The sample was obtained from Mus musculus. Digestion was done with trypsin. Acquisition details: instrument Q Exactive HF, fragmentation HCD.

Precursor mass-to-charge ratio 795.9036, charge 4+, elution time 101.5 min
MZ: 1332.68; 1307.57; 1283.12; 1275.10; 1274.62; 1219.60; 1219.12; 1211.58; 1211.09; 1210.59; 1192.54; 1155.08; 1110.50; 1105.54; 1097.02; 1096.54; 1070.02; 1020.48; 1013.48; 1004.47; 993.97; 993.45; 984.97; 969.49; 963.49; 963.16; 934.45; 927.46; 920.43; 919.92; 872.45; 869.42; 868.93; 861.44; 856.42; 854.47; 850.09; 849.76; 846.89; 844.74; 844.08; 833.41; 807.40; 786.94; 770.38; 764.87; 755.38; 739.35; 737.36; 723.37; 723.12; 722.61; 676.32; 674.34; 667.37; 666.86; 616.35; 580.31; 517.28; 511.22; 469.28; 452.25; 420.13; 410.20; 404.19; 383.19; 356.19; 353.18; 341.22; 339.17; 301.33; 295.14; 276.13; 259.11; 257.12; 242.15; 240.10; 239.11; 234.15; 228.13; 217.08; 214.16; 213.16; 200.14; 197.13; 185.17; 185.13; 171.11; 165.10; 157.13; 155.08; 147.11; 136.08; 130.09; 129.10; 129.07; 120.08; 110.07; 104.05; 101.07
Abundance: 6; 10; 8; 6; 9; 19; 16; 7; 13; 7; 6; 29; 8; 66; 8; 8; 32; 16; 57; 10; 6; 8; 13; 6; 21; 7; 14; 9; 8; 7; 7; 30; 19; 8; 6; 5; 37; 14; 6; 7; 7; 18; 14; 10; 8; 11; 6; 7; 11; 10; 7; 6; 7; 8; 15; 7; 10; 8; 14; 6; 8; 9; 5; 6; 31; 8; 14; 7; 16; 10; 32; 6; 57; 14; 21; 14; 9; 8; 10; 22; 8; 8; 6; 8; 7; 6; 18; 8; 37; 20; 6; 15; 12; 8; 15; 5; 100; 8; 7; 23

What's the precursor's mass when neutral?
By the relation M = (m/z − 1.00728) × 4, M is 3179.585 Da.

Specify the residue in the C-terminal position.
Lysine (K)

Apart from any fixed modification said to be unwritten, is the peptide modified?
No.

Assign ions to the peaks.
147.11 y1 +K
234.15 y2 +S
854.47 y7
969.49 y8 +D
764.87 y13^2
833.41 y14^2 +H
868.93 y15^2 +A
934.45 y16^2 +M
984.97 y17^2 +T
1013.48 y18^2 +G
1070.02 y19^2 +L
1105.54 y20^2 +A
737.36 y20^3
1155.08 y21^2 +V
770.38 y21^3
1219.12 y22^2 +Q
1283.12 y23^2 +Q
1332.68 y24^2 +V
276.13 b2 +FQ
404.19 b3 +Q
517.28 b4 +L
616.35 b5 +V
872.45 b7 +QQ
129.10 y1-H2O
130.09 y1-NH3
1004.47 y18-H2O^2
1096.54 y20-H2O^2
1097.02 y20-NH3^2
1210.59 y22-NH3^2
1274.62 y23-NH3^2
259.11 b2-NH3
869.42 b16-H2O^2
157.13 int AL-CO
171.11 int VA
185.13 int AL
185.17 int LV-CO
200.14 int VQ-CO
213.16 int LV
214.16 int QL-CO
217.08 int TD
228.13 int VQ
242.15 int QL
257.12 int QQ
341.22 int QLV
356.19 int VQQ
469.28 int QQLV
101.07 Q immonium
104.05 M immonium
110.07 H immonium
120.08 F immonium
136.08 Y immonium
1211.09 y22-NH3^2 M+1

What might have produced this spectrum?
FQQLVQQVALGTMAHCQNLTDRLSTYSK (prob. 0.99)